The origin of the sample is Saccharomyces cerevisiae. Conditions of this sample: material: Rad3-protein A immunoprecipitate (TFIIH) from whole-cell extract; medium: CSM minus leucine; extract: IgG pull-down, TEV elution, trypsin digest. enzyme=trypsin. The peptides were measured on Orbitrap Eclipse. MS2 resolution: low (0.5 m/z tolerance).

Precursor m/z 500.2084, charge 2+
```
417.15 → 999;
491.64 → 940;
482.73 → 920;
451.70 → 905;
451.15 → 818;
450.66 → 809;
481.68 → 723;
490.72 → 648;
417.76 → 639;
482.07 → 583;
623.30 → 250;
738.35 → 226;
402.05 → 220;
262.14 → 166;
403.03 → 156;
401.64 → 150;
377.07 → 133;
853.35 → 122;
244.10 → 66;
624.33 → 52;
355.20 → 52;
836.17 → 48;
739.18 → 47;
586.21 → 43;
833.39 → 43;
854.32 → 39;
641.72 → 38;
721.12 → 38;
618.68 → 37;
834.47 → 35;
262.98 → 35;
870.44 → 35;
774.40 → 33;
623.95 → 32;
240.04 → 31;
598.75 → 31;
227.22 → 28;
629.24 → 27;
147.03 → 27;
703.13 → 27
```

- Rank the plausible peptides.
  1. M[Oxidation]NDPTYDK (prob. 95%)

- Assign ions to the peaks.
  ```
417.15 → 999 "?";
491.64 → 940 "prec-H2O²⁺";
482.73 → 920 "?";
451.70 → 905 "?";
451.15 → 818 "?";
450.66 → 809 "?";
481.68 → 723 "?";
490.72 → 648 "?";
417.76 → 639 "?";
482.07 → 583 "?";
623.30 → 250 "y5";
738.35 → 226 "y6";
402.05 → 220 "?";
262.14 → 166 "b2 or y2";
403.03 → 156 "?";
401.64 → 150 "?";
377.07 → 133 "b3";
853.35 → 122 "b7";
244.10 → 66 "b2-H2O";
624.33 → 52 "?";
355.20 → 52 "?";
836.17 → 48 "?";
739.18 → 47 "y6 M+1";
586.21 → 43 "?";
833.39 → 43 "?";
854.32 → 39 "b7 M+1";
641.72 → 38 "?";
721.12 → 38 "?";
618.68 → 37 "?";
834.47 → 35 "?";
262.98 → 35 "?";
870.44 → 35 "?";
774.40 → 33 "?";
623.95 → 32 "?";
240.04 → 31 "?";
598.75 → 31 "?";
227.22 → 28 "?";
629.24 → 27 "?";
147.03 → 27 "y1";
703.13 → 27 "?"
```

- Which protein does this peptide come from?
  Putative ATP-dependent RNA helicase YLR419W (YLR419W, Q06698), residues 112 to 119.